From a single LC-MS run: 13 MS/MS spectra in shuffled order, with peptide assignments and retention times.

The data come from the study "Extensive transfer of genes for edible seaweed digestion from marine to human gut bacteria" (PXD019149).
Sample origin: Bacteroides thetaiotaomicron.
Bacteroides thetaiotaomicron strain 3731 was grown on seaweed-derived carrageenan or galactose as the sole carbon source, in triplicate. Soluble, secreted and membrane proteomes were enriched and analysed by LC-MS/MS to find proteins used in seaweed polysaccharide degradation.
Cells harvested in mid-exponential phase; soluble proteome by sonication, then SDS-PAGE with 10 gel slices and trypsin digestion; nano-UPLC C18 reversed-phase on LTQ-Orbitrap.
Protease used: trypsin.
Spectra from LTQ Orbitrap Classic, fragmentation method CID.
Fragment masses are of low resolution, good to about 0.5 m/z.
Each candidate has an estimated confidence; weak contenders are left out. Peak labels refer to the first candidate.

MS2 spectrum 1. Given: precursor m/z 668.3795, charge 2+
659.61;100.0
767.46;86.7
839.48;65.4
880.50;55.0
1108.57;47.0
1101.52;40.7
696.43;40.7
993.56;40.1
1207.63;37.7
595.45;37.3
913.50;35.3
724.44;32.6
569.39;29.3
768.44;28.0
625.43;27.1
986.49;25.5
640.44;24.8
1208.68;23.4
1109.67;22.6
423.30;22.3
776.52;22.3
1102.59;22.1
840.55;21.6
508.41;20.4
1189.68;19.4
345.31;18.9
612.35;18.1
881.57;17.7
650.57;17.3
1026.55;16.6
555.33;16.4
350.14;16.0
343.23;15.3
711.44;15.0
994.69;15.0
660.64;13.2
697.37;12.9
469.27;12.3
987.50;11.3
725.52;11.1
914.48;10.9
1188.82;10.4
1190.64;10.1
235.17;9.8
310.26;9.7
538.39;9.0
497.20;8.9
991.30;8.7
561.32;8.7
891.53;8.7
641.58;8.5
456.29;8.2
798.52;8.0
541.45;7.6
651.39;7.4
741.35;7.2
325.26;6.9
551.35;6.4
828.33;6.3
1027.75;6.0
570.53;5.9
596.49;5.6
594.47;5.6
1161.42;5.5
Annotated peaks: y2+ (310.26) | b3-H2O+ (325.26) | b3+ (343.23) | y3+ (423.30) | b4+ (456.29) | y4+ (538.39) | a5+ (541.45) | b5-H2O+ (551.35) | b5+ (569.39) | b5+ M+1 (570.53) | b11++ or y11-H2O++ (595.45) | y5+ (625.43) | b6+ (640.44) | b6+ M+1 (641.58) | precursor-H2O++ (659.61) | y6+ (696.43) | y6+ M+1 (697.37) | b7+ (711.44) | y7+ (767.46) | y7+ M+1 (768.44) | b8+ (798.52) | y8+ (880.50) | y8+ M+1 (881.57) | b9+ (913.50) | b9+ M+1 (914.48) | y9+ (993.56) | y9+ M+1 (994.69) | b10+ (1026.55) | y10+ (1108.57) | y10+ M+1 (1109.67) | b11+ (1189.68) | y11+ (1207.63) | y11+ M+1 (1208.68)
Candidates, best first:
1. KVDLLAASDLYK (confidence 0.99)
RT (min): 55.1

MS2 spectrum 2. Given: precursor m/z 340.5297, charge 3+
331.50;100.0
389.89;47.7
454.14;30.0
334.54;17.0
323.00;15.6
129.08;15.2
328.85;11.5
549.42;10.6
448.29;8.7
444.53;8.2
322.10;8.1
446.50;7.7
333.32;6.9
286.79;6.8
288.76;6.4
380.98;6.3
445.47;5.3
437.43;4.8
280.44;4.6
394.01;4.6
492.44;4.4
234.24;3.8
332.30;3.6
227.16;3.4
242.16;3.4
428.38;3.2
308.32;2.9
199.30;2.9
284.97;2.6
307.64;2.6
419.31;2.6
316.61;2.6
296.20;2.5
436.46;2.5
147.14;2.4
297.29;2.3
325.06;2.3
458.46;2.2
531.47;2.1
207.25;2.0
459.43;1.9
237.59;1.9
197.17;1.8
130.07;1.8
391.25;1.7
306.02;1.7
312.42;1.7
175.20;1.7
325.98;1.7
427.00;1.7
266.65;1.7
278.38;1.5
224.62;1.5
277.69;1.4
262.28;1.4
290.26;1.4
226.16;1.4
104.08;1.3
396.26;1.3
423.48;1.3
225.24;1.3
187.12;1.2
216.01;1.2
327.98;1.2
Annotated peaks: y1-H2O+ (129.08) | y1+ (147.14) | y2+ (234.24) | b2+ (242.16) | b5++ (286.79) | y5++ (288.76) | y3+ (333.32) | precursor-H2O+++ (334.54) | y7++ (389.89) | b8++ (437.43) | y4+ (448.29) | y8++ (454.14)
Candidates, best first:
1. LKSDKDVSK (confidence 0.99)
RT (min): 6.3

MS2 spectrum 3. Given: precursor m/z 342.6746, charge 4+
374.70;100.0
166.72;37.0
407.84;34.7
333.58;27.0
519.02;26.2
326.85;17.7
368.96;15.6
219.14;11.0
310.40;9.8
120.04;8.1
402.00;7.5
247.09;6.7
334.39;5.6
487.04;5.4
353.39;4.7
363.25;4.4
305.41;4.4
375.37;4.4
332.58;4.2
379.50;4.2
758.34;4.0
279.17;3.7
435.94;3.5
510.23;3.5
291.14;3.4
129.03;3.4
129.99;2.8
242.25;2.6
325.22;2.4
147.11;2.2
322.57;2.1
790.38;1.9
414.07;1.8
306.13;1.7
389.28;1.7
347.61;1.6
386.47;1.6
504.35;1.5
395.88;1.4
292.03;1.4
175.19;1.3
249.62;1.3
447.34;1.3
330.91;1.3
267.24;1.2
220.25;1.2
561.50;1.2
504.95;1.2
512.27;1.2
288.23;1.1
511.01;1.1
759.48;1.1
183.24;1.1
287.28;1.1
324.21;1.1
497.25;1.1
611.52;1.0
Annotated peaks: imm F (120.04) | y1+ (147.11) | y3++ (166.72) | a2+ (219.14) | b2+ (247.09) | y9-NH3+++ or y9-H2O+++ (368.96) | y9+++ (374.70) | y10+++ or b10+++ (407.84) | y7++ (435.94) | b8++ (519.02) | b6+ (758.34) | b6+ M+1 (759.48)
Candidates, best first:
1. FVNHLM[+15.9949]YDGKK (confidence 0.99)
RT (min): 28.6

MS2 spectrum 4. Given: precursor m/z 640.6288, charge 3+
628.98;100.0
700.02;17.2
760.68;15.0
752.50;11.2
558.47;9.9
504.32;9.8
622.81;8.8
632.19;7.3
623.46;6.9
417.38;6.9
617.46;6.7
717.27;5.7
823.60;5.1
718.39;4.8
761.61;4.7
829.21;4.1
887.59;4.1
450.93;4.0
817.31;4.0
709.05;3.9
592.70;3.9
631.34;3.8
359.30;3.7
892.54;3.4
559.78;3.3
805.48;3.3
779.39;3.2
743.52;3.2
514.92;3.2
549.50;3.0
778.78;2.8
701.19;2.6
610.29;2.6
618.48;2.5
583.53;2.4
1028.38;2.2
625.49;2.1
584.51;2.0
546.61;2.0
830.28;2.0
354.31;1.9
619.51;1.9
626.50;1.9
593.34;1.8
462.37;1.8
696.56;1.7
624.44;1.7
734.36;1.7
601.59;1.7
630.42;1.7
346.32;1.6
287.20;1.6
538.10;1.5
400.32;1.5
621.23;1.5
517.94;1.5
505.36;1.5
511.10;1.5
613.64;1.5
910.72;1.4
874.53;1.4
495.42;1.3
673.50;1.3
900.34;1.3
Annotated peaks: y4+ (417.38) | y5+ (504.32) | y5+ M+1 (505.36) | b8++ (514.92) | y11++ (546.61) | b9++ (558.47) | y12++ (610.29) | y6+ (617.46) | y6+ M+1 (618.48) | b12-H2O++ (700.02) | b12++ (709.05) | b13++ (752.50) | y8+ (805.48) | b15++ (823.60) | y9+ (892.54) | b8+ (1028.38)
Candidates, best first:
1. M[+15.9949]FQDYQAQSSTLSAAQK (confidence 0.99)
RT (min): 39.4

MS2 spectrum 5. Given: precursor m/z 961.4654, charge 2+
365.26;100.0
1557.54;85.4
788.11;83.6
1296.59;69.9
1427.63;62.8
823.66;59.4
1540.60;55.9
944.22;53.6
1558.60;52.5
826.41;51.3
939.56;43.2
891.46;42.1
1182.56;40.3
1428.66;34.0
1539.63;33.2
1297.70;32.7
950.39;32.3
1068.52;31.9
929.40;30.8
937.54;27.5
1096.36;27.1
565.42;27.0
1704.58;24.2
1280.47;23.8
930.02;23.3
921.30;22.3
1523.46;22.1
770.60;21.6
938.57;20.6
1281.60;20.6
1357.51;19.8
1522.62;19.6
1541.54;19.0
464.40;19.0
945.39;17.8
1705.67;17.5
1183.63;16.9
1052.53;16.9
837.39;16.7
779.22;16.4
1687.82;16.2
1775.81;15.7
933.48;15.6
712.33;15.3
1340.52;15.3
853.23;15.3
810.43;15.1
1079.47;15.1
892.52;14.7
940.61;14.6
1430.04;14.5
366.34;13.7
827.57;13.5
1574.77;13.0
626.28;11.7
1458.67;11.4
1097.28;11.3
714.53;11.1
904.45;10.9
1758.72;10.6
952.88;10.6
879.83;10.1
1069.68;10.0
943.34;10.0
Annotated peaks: y3+ (365.26) | y3+ M+1 (366.34) | y4+ (464.40) | y5+ (565.42) | b5+ (626.28) | y6+ (712.33) | y12++ (714.53) | y13++ (788.11) | y14++ (823.66) | y7+ (826.41) | y7+ M+1 (827.57) | b7-NH3+ (837.39) | y15++ (879.83) | b8-NH3+ (950.39) | y9+ (1068.52) | y9+ M+1 (1069.68) | b9-NH3+ (1079.47) | b9+ (1096.36) | b9+ M+1 (1097.28) | y10+ (1182.56) | y10+ M+1 (1183.63) | y11+ (1296.59) | y11+ M+1 (1297.70) | b11-NH3+ (1340.52) | b11+ (1357.51) | y12+ (1427.63) | y12+ M+1 (1428.66) | b12+ (1458.67) | b13-H2O+ (1539.63) | b13+ (1557.54) | b13+ M+1 (1558.60) | y13+ (1574.77) | b15-NH3+ or y15+ (1758.72) | b15+ (1775.81)
Candidates, best first:
1. YLAFMNNIENM[+15.9949]TVFAK (confidence 0.99)
RT (min): 74.3

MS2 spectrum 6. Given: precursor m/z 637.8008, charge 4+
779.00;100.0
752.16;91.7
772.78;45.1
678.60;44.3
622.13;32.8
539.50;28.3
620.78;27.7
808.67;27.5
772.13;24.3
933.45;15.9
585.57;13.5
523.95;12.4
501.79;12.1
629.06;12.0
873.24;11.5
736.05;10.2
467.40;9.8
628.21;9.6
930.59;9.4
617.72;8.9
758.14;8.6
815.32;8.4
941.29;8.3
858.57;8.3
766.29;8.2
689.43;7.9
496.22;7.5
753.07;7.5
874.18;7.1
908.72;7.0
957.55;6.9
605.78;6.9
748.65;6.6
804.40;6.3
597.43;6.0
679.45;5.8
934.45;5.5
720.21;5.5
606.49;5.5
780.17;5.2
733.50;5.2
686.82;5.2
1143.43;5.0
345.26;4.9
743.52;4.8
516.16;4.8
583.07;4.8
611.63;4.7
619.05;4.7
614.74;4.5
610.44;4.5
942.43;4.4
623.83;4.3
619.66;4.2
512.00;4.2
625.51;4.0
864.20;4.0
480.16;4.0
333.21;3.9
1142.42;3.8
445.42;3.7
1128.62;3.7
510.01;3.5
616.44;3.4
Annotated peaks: b9++ (467.40) | y13+++ (501.79) | b10++ (523.95) | y14+++ (539.50) | y10++ (585.57) | b11++ (597.43) | y11++ (620.78) | y12++ (678.60) | b7+ (733.50) | y13++ (752.16) | y21+++ (772.13) | b8+ (804.40) | y14++ (808.67) | y15++ (873.24) | b9+ (933.45) | b9+ M+1 (934.45)
Candidates, best first:
1. SM[+15.9949]ADKLAAEIM[+15.9949]DAFNEQGGAYKR (confidence 0.99)
RT (min): 71.3

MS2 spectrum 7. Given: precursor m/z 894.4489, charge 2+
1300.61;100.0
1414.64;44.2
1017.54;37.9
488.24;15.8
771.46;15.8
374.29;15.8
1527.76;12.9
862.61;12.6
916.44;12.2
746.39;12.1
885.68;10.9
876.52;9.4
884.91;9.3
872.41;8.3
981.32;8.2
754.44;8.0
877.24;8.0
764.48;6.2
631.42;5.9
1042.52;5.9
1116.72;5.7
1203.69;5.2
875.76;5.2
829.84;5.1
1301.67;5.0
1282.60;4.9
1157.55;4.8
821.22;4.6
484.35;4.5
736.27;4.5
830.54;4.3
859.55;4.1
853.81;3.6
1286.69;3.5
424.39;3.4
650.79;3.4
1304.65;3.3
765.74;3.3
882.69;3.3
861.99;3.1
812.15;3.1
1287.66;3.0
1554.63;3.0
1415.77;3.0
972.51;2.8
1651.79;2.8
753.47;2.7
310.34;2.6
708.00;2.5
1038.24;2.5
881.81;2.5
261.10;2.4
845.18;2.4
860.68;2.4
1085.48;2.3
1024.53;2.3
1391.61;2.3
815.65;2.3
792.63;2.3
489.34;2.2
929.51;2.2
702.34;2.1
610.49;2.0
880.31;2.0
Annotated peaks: b2+ (261.10) | b3+ (374.29) | y4+ (484.35) | b4+ (488.24) | b4+ M+1 (489.34) | y5+ (631.42) | y13++ (708.00) | y6+ (746.39) | b7-H2O+ (753.47) | b7-NH3+ (754.44) | y14++ (764.48) | b7+ (771.46) | y7+ (859.55) | y7+ M+1 (860.68) | b8+ (872.41) | precursor-H2O++ (885.68) | y8+ (916.44) | b9+ (929.51) | y9+ (1017.54) | b10-H2O+ (1024.53) | b10+ (1042.52) | y10+ (1116.72) | b11+ (1157.55) | y11+ (1203.69) | y12-H2O+ (1282.60) | b12-H2O+ (1286.69) | y12+ (1300.61) | y12+ M+1 (1301.67) | b12+ (1304.65) | b13+ (1391.61) | y13+ (1414.64) | y13+ M+1 (1415.77) | y14+ (1527.76) | b14+ (1554.63)
Candidates, best first:
1. M[+15.9949]ILNPSVTGLDFSYSK (confidence 0.99)
RT (min): 66.2

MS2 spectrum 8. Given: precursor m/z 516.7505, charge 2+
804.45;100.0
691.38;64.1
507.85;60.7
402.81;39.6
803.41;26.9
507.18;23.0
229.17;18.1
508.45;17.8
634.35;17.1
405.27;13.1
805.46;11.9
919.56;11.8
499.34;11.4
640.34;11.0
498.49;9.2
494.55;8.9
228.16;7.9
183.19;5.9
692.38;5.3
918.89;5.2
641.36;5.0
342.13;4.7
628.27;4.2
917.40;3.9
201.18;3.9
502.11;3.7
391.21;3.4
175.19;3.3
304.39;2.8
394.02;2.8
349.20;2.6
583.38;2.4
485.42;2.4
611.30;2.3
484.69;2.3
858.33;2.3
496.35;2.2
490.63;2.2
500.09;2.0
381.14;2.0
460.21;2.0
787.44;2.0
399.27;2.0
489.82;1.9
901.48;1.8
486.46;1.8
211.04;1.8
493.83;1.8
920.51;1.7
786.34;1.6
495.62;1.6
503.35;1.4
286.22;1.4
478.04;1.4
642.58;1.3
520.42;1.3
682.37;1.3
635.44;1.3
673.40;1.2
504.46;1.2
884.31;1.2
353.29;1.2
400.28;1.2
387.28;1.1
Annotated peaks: y1+ (175.19) | a2+ (201.18) | b2+ (229.17) | b3+ (342.13) | b4+ (399.27) | y7++ (402.81) | y3+ (405.27) | y8++ (460.21) | a5+ (485.42) | b5-NH3+ (496.35) | precursor-H2O++ (507.85) | b6-NH3+ (611.30) | b6+ (628.27) | y5+ (634.35) | y5+ M+1 (635.44) | y6+ (691.38) | y6+ M+1 (692.38) | y7-NH3+ (787.44) | y7+ (804.45) | y7+ M+1 (805.46) | b8+ (858.33) | y8+ (919.56) | y8+ M+1 (920.51)
Candidates, best first:
1. IDLGNDTER (confidence 0.99)
RT (min): 28.9

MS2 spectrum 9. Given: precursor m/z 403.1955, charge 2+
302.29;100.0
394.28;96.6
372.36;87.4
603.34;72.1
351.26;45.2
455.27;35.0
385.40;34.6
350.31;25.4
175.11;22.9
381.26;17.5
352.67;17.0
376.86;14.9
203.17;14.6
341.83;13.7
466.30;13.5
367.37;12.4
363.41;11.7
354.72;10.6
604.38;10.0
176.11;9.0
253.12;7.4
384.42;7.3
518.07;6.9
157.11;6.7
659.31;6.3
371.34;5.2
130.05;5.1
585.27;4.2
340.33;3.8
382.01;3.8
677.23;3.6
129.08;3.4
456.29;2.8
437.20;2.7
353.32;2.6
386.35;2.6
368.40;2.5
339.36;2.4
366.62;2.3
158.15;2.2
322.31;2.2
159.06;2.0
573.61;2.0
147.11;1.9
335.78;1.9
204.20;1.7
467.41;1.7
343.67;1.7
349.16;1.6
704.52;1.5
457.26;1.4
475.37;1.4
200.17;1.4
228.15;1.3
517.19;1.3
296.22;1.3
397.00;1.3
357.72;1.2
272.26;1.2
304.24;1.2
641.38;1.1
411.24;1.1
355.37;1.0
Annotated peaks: y1-H2O+ (129.08) | y1-NH3+ (130.05) | a2+ (175.11) | b2+ (203.17) | y5++ (302.29) | b3-H2O+ (322.31) | b3+ (340.33) | y3+ (351.26) | y6++ (352.67) | precursor-H2O++ (394.28) | b4-H2O+ (437.20) | b4+ (455.27) | b4+ M+1 (456.29) | y4+ (466.30) | y4+ M+1 (467.41) | y5+ (603.34) | y5+ M+1 (604.38) | b6+ (659.31)
Candidates, best first:
1. TTHDFGK (confidence 0.99)
RT (min): 7.5

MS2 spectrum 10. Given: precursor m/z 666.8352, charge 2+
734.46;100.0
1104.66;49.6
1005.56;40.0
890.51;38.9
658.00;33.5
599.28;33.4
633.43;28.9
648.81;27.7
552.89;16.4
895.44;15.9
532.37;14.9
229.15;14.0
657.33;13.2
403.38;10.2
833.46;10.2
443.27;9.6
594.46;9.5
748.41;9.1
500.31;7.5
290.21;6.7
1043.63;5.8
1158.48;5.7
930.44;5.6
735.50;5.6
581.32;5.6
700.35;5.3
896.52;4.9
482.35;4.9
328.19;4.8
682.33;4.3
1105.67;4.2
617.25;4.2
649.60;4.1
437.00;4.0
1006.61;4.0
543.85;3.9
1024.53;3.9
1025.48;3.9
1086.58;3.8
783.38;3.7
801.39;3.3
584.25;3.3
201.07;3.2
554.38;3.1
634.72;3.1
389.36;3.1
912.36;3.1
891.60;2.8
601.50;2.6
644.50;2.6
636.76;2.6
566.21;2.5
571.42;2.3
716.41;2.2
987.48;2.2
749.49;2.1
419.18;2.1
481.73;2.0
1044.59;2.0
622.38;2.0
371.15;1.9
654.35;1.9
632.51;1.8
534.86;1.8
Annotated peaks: b2+ (229.15) | y2+ (290.21) | b3+ (328.19) | y3+ (403.38) | b4+ (443.27) | b5-H2O+ (482.35) | b5+ (500.31) | y4+ (532.37) | y10++ (552.89) | a6+ (571.42) | b6-H2O+ (581.32) | b6+ (599.28) | y5+ (633.43) | precursor-H2O++ (658.00) | b7-H2O+ (682.33) | b7+ (700.35) | y6-H2O+ (716.41) | y6+ (734.46) | y6+ M+1 (735.50) | b8-H2O+ (783.38) | b8+ (801.39) | y7+ (833.46) | y8+ (890.51) | y8+ M+1 (891.60) | b9+ (930.44) | y9-H2O+ (987.48) | y9+ (1005.56) | y9+ M+1 (1006.61) | b10+ (1043.63) | b10+ M+1 (1044.59) | y10-H2O+ (1086.58) | y10+ (1104.66) | y10+ M+1 (1105.67) | b11+ (1158.48)
Candidates, best first:
1. VEVDGVTTELDR (confidence 0.99)
RT (min): 46.8

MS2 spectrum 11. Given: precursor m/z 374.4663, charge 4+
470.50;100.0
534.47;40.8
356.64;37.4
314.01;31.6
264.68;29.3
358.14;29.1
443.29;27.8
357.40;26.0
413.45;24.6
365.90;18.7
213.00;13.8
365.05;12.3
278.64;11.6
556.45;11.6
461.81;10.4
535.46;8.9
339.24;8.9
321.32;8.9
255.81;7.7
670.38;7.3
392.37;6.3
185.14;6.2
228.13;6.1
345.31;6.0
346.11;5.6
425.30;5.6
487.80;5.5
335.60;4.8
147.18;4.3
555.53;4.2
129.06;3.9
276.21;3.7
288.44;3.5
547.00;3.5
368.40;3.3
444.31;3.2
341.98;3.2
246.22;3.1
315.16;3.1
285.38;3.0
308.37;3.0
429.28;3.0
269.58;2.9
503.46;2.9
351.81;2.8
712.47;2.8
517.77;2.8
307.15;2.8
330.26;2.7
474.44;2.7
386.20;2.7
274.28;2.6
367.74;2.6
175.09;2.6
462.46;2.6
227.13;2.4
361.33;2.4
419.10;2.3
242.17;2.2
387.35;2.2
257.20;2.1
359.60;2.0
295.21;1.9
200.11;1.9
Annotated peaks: y1+ (147.18) | b3+ (257.20) | b6++ (278.64) | y8+++ (314.01) | y5++ (321.32) | y6++ (356.64) | b4+ (386.20) | y7++ (413.45) | b5-H2O+ (425.30) | b5+ (443.29) | b5+ M+1 (444.31) | y8++ (470.50) | b6+ (556.45) | b7+ (670.38) | y6+ (712.47)
Candidates, best first:
1. KGAEGLNIAFLHPK (confidence 0.98)
RT (min): 53.5

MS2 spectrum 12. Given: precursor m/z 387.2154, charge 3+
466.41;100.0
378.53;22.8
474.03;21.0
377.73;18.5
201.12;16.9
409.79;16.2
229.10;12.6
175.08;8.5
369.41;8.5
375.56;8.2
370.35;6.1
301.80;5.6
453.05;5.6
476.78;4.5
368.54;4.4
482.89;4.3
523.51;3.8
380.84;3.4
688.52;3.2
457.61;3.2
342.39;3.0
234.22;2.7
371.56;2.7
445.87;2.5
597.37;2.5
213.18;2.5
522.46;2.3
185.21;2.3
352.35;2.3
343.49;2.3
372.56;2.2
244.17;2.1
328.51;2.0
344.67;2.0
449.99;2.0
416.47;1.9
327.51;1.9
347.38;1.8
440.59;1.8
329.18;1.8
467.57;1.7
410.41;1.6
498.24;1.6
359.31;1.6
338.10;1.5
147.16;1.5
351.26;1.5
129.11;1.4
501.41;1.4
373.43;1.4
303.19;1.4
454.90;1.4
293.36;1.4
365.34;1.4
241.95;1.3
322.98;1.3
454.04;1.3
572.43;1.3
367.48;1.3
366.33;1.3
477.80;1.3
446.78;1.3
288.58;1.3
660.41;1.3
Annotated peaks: a2+ (201.12) | b2+ (229.10) | y2+ (234.22) | b3+ (342.39) | y7++ (409.79) | y8++ (466.41)
Candidates, best first:
1. DLLNKDNISK (confidence 0.99)
RT (min): 32.6

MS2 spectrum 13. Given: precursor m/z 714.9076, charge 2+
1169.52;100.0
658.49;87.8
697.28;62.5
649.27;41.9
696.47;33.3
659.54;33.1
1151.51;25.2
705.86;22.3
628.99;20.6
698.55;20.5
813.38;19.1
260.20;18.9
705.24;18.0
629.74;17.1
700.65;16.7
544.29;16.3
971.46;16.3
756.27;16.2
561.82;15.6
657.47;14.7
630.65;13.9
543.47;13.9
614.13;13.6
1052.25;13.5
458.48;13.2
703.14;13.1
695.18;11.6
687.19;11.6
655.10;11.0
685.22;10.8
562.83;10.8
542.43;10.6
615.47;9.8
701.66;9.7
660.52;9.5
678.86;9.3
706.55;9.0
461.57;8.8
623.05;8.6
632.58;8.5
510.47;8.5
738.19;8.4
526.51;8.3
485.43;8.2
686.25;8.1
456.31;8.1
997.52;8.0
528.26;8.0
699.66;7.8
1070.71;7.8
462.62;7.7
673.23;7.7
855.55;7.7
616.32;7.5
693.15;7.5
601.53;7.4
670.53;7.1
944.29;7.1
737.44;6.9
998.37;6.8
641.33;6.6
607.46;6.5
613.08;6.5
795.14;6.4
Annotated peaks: y2+ (260.20) | y4+ (458.48) | b6+ (485.43) | y5-NH3+ (542.43) | b7+ (614.13) | b15++ (649.27) | y7+ (673.23) | b8+ (685.22) | precursor-H2O++ (705.86) | b9+ (756.27) | b10+ (813.38) | b12+ (971.46) | b13+ (1070.71) | b14-H2O+ (1151.51) | b14+ (1169.52)
Candidates, best first:
1. SAAAAIEAAGGTVVKL (confidence 0.99)
RT (min): 86.0